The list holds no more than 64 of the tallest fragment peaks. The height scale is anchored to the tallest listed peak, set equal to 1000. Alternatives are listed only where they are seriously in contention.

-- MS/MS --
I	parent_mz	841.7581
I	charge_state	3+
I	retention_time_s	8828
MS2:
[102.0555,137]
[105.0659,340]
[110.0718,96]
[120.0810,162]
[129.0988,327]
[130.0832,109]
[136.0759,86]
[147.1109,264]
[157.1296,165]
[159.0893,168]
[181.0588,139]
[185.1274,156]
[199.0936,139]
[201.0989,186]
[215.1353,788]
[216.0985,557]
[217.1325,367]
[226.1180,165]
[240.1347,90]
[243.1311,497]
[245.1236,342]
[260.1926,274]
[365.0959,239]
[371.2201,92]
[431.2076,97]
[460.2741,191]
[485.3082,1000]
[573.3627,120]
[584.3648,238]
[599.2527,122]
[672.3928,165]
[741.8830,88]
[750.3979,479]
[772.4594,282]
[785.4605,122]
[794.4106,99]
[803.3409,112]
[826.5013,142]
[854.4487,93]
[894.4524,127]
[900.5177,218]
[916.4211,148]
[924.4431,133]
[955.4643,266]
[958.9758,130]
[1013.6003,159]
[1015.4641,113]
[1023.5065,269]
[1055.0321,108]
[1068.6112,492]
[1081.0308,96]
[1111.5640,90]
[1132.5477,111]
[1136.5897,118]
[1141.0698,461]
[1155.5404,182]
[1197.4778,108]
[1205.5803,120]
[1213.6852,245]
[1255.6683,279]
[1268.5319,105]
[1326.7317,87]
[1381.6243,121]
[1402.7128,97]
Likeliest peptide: LEGDSSDLHDQIAELQAQIAELK
Confidence: 99%
Modified residues: none
Theoretical neutral mass: 2522.2500 Da
Bond coverage: 13 of 22
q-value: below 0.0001
Source protein: Myosin-9 (MYH9, P14105)
Residues: 1053-1075
Neutral mass: 2522.252 Da
Ions assigned:
| m/z | ion |
|---|---|
| 147.1109 | y1 |
| 260.1926 | y2 |
| 460.2741 | y4 |
| 573.3627 | y5 |
| 772.4594 | y7 |
| 900.5177 | y8 |
| 1013.6003 | y9 |
| 1213.6852 | y11 |
| 1055.0321 | y19++ |
| 1141.0698 | y21++ |
| 1205.5803 | y22++ |
| 243.1311 | b2 |
| 599.2527 | b11++ |
| 1381.6243 | b13 |
| 1132.5477 | b21++ |
| 1023.5065 | b19-H2O++ |
| 215.1353 | a2 |
| 102.0555 | E immonium |
| 110.0718 | H immonium |

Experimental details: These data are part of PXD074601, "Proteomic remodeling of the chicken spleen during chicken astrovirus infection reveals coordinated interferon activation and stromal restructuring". The sample derives from Gallus gallus. Proteins were subjected to digestion with trypsin. Instrument for these spectra: Q Exactive.